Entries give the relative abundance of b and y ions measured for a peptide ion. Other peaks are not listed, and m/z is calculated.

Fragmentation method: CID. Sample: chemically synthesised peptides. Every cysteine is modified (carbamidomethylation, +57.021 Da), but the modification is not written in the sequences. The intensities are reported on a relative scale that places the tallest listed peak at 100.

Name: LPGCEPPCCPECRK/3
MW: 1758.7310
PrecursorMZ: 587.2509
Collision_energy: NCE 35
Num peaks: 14
345.17 6 y5²⁺
425.19 3 y6²⁺
463.24 3 y3
553.73 3 y8²⁺
557.24 21 b5
602.26 79 y9²⁺
654.29 6 b6
666.78 12 y10²⁺
689.34 24 y5
746.79 15 y11²⁺
775.30 100 y12²⁺
823.83 36 y13²⁺
849.37 6 y6
911.38 6 b8

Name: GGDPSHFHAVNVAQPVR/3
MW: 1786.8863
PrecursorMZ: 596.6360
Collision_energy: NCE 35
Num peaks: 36
175.12 2 y1
230.08 4 b3
276.11 1 b6²⁺
285.67 3 y5²⁺
327.13 1 b4
335.21 2 y6²⁺
371.24 39 y3
418.18 11 b8²⁺
441.76 8 y8²⁺
453.70 54 b9²⁺
477.28 3 y9²⁺
499.30 34 y4
503.23 100 b10²⁺
545.81 2 y10²⁺
551.22 6 b6
560.25 66 b11²⁺
570.34 80 y5
609.79 63 b12²⁺
619.34 8 y11²⁺
645.30 44 b13²⁺
669.40 19 y6
687.87 7 y12²⁺
698.29 3 b7
709.33 36 b14²⁺
731.39 10 y13²⁺
757.86 3 b15²⁺
779.92 32 y14²⁺
783.45 66 y7
807.39 78 b16²⁺
835.35 10 b8
837.43 7 y15²⁺
865.94 1 y16²⁺
882.52 18 y8
906.39 7 b9
953.55 4 y9
1005.45 5 b10

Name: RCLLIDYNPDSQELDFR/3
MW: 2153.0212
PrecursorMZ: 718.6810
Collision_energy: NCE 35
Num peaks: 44
219.11 2 y3²⁺
272.16 3 b4²⁺
275.65 3 y4²⁺
317.14 2 b2
322.19 35 y2
328.70 4 b5²⁺
340.17 4 y5²⁺
386.21 2 b6²⁺
404.20 3 y6²⁺
430.22 7 b3
437.21 30 y3
447.72 3 y7²⁺
467.74 18 b7²⁺
505.23 7 y8²⁺
524.77 28 b8²⁺
543.31 18 b4
550.30 25 y4
553.76 100 y9²⁺
573.29 39 b9²⁺
610.78 31 y10²⁺
630.81 8 b10²⁺
656.39 39 b5
674.32 23 b11²⁺
679.34 25 y5
692.31 22 y11²⁺
738.35 8 b12²⁺
749.83 9 y12²⁺
771.42 36 b6
802.87 54 b13²⁺
806.37 8 y13²⁺
807.40 11 y6
859.41 46 b14²⁺
862.91 4 y14²⁺
894.43 30 y7
916.93 22 b15²⁺
919.45 4 y15²⁺
934.48 24 b7
990.46 21 b16²⁺
999.47 4 y16²⁺
1009.46 17 y8
1048.52 69 b8
1106.51 70 y9
1220.55 4 y10
1260.60 2 b10